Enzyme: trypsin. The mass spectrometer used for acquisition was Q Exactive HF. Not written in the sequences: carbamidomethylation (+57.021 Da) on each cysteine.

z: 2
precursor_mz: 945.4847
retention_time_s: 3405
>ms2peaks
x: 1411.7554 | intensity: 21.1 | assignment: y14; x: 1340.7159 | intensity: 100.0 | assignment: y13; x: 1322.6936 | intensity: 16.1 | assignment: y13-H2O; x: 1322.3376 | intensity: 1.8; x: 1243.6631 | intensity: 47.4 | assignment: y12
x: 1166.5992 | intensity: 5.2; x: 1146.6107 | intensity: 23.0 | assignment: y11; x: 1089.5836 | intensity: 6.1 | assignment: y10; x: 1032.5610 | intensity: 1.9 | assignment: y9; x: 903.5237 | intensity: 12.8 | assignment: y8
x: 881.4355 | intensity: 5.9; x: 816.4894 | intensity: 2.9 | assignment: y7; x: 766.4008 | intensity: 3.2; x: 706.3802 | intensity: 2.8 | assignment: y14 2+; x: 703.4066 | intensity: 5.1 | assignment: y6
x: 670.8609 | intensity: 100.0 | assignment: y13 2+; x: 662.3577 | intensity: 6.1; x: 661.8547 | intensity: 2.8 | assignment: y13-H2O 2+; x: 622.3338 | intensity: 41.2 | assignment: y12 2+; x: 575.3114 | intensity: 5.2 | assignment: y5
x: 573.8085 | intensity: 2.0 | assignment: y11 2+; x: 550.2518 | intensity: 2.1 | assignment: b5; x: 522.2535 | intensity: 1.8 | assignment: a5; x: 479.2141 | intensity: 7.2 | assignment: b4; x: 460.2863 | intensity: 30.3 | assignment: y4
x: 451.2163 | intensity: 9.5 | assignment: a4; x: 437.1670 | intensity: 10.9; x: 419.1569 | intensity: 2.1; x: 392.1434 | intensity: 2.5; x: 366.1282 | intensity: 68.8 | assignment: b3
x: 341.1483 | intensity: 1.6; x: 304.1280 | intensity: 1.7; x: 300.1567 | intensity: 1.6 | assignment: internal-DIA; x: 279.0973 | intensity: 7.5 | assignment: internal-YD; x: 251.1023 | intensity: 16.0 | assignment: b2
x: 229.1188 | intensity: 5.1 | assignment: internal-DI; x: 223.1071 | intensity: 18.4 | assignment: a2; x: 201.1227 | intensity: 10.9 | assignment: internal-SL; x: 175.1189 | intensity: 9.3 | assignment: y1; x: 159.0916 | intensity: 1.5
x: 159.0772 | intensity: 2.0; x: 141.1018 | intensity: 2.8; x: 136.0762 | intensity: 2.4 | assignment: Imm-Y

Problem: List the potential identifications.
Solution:
1) SYDIAPPGGESLKDTLAR (prob. 99%)

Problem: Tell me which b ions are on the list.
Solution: b2, b3, b4 and b5.

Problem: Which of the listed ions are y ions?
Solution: y1, y4, y5, y6, y7, y8, y9, y10, y11, y12, y13 and y14.

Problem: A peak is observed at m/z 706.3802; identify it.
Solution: Identity of m/z 706.3802: y14 2+ - the last 14 residues (APPGGESLKDTLAR), charge 2+.